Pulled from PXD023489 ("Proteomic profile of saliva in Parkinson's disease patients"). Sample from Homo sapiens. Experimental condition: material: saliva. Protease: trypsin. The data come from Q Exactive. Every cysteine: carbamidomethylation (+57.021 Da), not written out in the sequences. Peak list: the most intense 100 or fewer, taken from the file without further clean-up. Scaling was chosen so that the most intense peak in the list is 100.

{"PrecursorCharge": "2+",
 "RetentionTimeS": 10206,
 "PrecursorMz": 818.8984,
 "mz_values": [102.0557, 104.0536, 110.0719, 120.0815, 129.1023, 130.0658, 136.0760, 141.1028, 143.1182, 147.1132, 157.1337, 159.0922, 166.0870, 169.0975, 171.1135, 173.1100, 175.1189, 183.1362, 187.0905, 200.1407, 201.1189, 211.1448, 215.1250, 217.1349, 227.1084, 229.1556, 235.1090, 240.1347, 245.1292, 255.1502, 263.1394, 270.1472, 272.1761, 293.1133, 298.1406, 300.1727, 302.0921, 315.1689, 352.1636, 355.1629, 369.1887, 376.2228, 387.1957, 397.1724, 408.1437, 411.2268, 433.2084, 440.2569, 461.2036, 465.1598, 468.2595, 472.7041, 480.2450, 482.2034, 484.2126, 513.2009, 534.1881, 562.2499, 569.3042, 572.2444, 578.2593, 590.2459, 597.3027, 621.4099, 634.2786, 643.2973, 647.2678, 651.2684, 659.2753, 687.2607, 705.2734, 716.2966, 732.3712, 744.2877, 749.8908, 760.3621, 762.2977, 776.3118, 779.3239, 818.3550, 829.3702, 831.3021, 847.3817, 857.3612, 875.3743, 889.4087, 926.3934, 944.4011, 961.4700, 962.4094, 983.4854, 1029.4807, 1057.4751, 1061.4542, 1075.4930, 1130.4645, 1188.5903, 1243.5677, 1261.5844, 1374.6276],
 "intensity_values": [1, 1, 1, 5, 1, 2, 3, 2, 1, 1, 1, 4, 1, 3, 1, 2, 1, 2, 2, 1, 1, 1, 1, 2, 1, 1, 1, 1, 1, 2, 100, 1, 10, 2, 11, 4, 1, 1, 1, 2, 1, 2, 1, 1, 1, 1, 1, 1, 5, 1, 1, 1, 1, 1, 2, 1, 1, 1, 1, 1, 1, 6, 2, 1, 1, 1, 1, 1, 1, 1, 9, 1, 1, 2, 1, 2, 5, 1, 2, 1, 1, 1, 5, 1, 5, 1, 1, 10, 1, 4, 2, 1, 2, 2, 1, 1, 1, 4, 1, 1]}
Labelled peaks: 166.0870 y1+ +F; 263.1394 y2+ +P; 376.2228 y3+ +L; 300.1727 b2+ +WL; 468.2595 b4+ +PA; 597.3027 b5+ +E; 760.3621 b6+ +Y; 889.4087 b7+ +E; 1061.4542 b9+ +DG; 1261.5844 b11+ +LS; 245.1292 y2-H2O+; 1243.5677 b11-H2O+; 272.1761 a2+; 569.3042 a5+; 732.3712 a6+; 141.1028 int(PA-CO); 143.1182 int(GL-CO); 169.0975 int(PA); 171.1135 int(GL); 211.1448 int(LP); 293.1133 int(EY); 298.1406 int(PAE); 411.2268 int(LPAE); 461.2036 int(PAEY); 465.1598 int(YEDG); 590.2459 int(PAEYE); 705.2734 int(PAEYED); 102.0557 immonium E; 120.0815 immonium F; 136.0760 immonium Y; 159.0922 immonium W
Hits:
  WLPAEYEDGLSLPF | 0.99
Molecular formula: C79H109N15O23
Mass error: +0.1 ppm
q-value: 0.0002
Observed mass: 1635.782 Da
Cleavage: one end was not made by the enzyme